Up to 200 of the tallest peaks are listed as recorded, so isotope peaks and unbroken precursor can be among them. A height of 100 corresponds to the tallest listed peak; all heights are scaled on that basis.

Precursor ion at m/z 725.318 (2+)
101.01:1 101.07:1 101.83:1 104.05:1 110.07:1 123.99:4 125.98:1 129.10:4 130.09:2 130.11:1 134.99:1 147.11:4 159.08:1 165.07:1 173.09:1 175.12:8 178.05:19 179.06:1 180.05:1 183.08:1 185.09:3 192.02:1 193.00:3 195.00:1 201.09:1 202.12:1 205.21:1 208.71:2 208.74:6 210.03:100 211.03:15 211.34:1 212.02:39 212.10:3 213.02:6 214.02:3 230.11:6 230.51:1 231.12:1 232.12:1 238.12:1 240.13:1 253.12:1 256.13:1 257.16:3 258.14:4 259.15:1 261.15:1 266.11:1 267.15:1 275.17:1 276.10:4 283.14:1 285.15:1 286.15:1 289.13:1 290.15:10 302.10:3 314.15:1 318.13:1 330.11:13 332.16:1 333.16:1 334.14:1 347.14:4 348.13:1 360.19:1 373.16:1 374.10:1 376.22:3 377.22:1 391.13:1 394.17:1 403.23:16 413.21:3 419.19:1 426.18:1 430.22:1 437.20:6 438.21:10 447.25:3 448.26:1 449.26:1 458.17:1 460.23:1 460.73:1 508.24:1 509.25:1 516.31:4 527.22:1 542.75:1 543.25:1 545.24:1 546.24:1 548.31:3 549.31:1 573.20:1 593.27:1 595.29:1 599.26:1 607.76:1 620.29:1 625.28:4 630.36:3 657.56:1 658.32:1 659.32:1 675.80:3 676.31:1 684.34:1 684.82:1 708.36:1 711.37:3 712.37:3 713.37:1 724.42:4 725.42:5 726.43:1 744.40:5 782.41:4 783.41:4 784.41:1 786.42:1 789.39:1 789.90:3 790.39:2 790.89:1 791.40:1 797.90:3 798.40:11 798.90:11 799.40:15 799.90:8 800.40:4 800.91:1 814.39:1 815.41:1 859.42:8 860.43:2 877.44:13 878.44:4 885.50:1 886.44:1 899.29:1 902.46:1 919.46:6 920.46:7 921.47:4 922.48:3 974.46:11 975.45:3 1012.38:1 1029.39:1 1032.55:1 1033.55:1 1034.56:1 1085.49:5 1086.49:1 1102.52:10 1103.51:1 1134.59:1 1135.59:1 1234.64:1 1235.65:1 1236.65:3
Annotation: 175.12 [y1], 290.15 [y2], 403.23 [y3], 516.31 [y4], 630.36 [y5], 744.40 [y6], 859.42 [y7], 430.22 [y7²⁺], 974.46 [y8], 1102.52 [y9], 625.28 [y10²⁺], 201.09 [b2], 348.13 [b3], 1085.49 [y9-NH3], 542.75 [y9-H2O²⁺], 543.25 [y9-NH3²⁺], 183.08 [b2-H2O], 330.11 [b3-H2O], 458.17 [b4-H2O], 573.20 [b5-H2O], 1029.39 [b9-H2O], 173.09 [a2], 347.14 [int AM[+15.9949]Q], 391.13 [int M[+15.9949]QD], 101.07 [Imm-Q], 104.05 [Imm-M], 860.43 [y7 isotope], 975.45 [y8 isotope], 1086.49 [y9-NH3 isotope]
Putative peptide: EAM[+15.9949]QDDNNILDR
Match probability: 0.99
Lower-ranked matches: none
Theoretical neutral mass: 1448.6202 Da
Share of listed intensity explained: 21%

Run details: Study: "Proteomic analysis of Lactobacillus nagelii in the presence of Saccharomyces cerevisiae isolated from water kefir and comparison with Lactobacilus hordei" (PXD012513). Conditions of this sample: organism: Liquorilactobacillus hordei; strain: TMW 1.1822; material: whole culture cells; treatment: none (single culture); time: 10 hour; medium: water kefir medium. For digestion, trypsin was used. Fragmentation by HCD; spectra measured on Q Exactive HF.